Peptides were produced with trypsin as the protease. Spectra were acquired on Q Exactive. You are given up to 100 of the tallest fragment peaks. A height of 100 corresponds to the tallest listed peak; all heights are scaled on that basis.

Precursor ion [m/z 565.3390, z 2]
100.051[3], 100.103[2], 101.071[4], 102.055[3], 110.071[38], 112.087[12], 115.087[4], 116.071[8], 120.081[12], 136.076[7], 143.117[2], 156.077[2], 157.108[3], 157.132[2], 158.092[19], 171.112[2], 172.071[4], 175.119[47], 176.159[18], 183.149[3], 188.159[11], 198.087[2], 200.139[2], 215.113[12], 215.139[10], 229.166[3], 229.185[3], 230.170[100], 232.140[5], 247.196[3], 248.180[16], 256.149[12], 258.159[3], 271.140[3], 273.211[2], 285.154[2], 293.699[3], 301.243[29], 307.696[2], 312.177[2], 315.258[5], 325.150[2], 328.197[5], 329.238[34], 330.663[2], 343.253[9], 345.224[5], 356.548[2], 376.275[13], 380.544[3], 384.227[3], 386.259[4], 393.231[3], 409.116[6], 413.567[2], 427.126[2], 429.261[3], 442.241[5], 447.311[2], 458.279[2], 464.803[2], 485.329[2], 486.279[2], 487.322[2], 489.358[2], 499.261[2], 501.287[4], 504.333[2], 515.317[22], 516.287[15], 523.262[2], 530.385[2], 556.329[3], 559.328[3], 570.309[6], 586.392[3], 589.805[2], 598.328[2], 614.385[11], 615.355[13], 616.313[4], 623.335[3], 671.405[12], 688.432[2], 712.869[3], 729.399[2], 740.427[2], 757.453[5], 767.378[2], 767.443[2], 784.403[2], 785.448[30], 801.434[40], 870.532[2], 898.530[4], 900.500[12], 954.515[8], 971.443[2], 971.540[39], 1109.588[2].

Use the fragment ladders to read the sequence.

For precursor m/z 565.3390 and charge 2+: neutral mass 1128.663 Da.

Here is the y series, read from the C-terminus and starting from water plus a proton (19.018):
y1 175.119: +156.101 = R
y2 232.140: +57.021 = G
y3 345.224: +113.084 = L/I
y5 516.287: +171.063 = a gap (could be G + N, in either order)
y6 615.355: +99.068 = V
y7 801.434: +186.079 = W
From the last y ion to the whole peptide (MH+): 328.24 = V with the terminal +229.16

b-ion series, N-terminus onward, starting at 1.007 (a proton):
b1 329.238: +328.231 = V with the terminal +229.16
b2 515.317: +186.079 = W
b3 614.385: +99.068 = V
b4 671.405: +57.020 = G
b5 785.448: +114.043 = N
b6 898.530: +113.082 = L/I
Step from the final b ion to the whole peptide (MH+ - H2O): 213.13 = a gap (could be G + R, or N + V, in either order)

Matched peptide: (+229.16)-VWVGNLGR. Calculated mass: 1128.661 Da. These steps cannot tell L from I.

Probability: 99%
Peak labels: 175.119 is y1, 232.140 is y2, 345.224 is y3, 516.287 is y5, 615.355 is y6, 801.434 is y7, 329.238 is b1, 515.317 is b2, 614.385 is b3, 671.405 is b4, 785.448 is b5, 898.530 is b6, 157.108 is y1-H2O, 158.092 is y1-NH3, 215.113 is y2-NH3, 328.197 is y3-NH3, 442.241 is y4-NH3, 499.261 is y5-NH3, 598.328 is y6-NH3, 784.403 is y7-NH3, 767.443 is b5-H2O, 301.243 is a1, 487.322 is a2, 586.392 is a3, 757.453 is a5, 870.532 is a6, 556.329 is precursor-H2O++, 271.140 is int VGN, 285.154 is int GNL, 112.087 is imm(R-NH3), 230.170 is intact tag